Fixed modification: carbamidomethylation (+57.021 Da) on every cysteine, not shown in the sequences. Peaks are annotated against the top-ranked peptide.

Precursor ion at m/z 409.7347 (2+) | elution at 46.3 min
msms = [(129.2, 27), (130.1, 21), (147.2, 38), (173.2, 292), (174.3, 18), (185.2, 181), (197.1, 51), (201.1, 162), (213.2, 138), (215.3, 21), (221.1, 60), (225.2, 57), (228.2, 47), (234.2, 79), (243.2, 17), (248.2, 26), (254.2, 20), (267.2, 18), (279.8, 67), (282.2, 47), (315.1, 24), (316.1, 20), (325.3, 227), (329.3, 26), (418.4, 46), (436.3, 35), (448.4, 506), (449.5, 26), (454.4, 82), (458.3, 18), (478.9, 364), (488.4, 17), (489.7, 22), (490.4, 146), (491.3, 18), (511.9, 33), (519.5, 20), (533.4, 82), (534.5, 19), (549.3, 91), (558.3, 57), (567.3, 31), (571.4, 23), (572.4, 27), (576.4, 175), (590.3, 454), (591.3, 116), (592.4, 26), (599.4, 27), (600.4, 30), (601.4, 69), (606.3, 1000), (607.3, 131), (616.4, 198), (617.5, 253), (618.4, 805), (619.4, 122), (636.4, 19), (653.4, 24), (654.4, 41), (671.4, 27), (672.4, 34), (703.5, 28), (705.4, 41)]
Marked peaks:
* 147.2 = y1 +K
* 248.2 = y2 +T
* 490.4 = y4 +EL
* 618.4 = y5 +Q
* 201.1 = b2 +SL
* 329.3 = b3 +Q
* 458.3 = b4 +E
* 571.4 = b5 +L
* 672.4 = b6 +T
* 129.2 = y1-H2O
* 600.4 = y5-H2O
* 601.4 = y5-NH3
* 654.4 = b6-H2O
* 173.2 = a2
* 491.3 = y4 isotope
* 619.4 = y5 isotope
Best hit: SLQELTK
Confidence in the match: 0.75
Close rivals: ELGATLSK - 0.05; other - 0.20
The fragments do not clearly separate these candidates.

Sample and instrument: The sample: organism: Bdellovibrio bacteriovorus; material: cells; extract: sucrose gradient top fraction (soluble cytosolic proteins); method: LTQ Orbitrap Velos, CID, 120 min stepped gradient. For digestion, trypsin was used. The peptide ions were fragmented by CID. Fragment masses are of low resolution, good to about 0.5 m/z.